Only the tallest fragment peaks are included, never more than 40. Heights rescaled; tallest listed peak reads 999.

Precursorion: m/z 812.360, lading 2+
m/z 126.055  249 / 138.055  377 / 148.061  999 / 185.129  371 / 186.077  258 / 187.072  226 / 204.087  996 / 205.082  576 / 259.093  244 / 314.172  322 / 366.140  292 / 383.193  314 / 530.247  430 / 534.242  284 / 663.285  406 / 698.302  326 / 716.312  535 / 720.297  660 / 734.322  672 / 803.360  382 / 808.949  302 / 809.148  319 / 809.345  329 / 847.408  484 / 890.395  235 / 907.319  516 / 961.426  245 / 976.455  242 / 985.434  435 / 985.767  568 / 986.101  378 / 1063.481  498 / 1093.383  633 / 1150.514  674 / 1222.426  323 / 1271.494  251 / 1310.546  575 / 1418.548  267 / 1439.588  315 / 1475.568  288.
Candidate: IAEC[+57.0215]SSQ[+0.9840]LAEEEEK
Estimated probability: 0.99
Formula: C65H106N16O30S; Theoretical neutral mass: 1622.6981 Da; Matched intensity: 43%; Cleavages seen: 9 of 13; Measured neutral mass: 1622.705 Da
Peak labels:
m/z 126.055  249 unknown / 138.055  377 unknown / 148.061  999 unknown / 185.129  371 b2 / 186.077  258 unknown / 187.072  226 unknown / 204.087  996 unknown / 205.082  576 unknown / 259.093  244 internal-EE / 314.172  322 b3 / 366.140  292 unknown / 383.193  314 unknown / 530.247  430 unknown / 534.242  284 y4 / 663.285  406 y5 / 698.302  326 unknown / 716.312  535 y6-H2O / 720.297  660 y12++ / 734.322  672 y6 / 803.360  382 precursor-H2O++ / 808.949  302 unknown / 809.148  319 unknown / 809.345  329 unknown / 847.408  484 y7 / 890.395  235 b8 / 907.319  516 unknown / 961.426  245 b9 / 976.455  242 y8 / 985.434  435 unknown / 985.767  568 unknown / 986.101  378 unknown / 1063.481  498 y9 / 1093.383  633 unknown / 1150.514  674 y10 / 1222.426  323 unknown / 1271.494  251 unknown / 1310.546  575 y11 / 1418.548  267 unknown / 1439.588  315 y12 / 1475.568  288 unknown.

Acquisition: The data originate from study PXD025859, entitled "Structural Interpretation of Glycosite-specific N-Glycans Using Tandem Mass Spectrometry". Sample conditions: organism: Mus musculus; material: brain; treatment: sialidase. The protein sample was treated with trypsin for digestion. Instrument used: Orbitrap Fusion Lumos. Fragmentation used: HCD.